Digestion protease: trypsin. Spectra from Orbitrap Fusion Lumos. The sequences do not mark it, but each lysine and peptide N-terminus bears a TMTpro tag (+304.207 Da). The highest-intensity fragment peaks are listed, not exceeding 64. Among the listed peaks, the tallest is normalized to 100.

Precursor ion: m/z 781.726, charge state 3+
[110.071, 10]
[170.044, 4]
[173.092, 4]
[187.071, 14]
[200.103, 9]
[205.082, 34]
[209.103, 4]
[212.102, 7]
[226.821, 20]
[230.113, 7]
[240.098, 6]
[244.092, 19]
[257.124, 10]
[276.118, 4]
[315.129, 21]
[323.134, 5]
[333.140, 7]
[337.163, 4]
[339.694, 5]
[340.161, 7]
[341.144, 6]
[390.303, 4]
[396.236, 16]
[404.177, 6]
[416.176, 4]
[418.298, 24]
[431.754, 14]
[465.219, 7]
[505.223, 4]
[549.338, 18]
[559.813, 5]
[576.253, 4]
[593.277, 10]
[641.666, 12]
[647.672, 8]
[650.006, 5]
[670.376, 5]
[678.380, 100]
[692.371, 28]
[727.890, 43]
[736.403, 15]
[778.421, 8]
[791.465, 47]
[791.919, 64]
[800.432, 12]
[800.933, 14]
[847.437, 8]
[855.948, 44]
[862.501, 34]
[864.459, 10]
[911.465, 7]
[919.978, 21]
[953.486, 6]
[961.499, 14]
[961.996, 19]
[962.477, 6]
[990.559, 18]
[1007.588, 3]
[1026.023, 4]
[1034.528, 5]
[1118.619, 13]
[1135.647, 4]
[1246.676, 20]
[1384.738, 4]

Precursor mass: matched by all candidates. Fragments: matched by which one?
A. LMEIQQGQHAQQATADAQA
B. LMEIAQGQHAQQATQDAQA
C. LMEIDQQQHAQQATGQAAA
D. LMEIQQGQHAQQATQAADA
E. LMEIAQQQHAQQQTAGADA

Option E.

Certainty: almost certain
Explained peaks: y2 (205.08); y3 (276.12); y4 (333.14); y5 (404.18); y6 (505.22); b1 (418.30); b2 (549.34); b3 (678.38); b4 (791.47); b5 (862.50); b6 (990.56); b7 (1118.62); b8 (1246.68); b9++ (692.37); b10++ (727.89); b11++ (791.92); b12++ (855.95); b13++ (919.98); b16++ (1034.53); y2-H2O (187.07); y4-H2O (315.13); b12-NH3++ (847.44); b13-NH3++ (911.47); b14-H2O++ (961.50); b14-NH3++ (962.00); b16-NH3++ (1026.02); a1 (390.30); internal TA (173.09); internal AQ (200.10); internal HA (209.10); internal QT-H2O (212.10); internal QT (230.11); internal GAD (244.09); internal QQ (257.12); internal QHA (337.16); internal QQHA (465.22); imm H (110.07)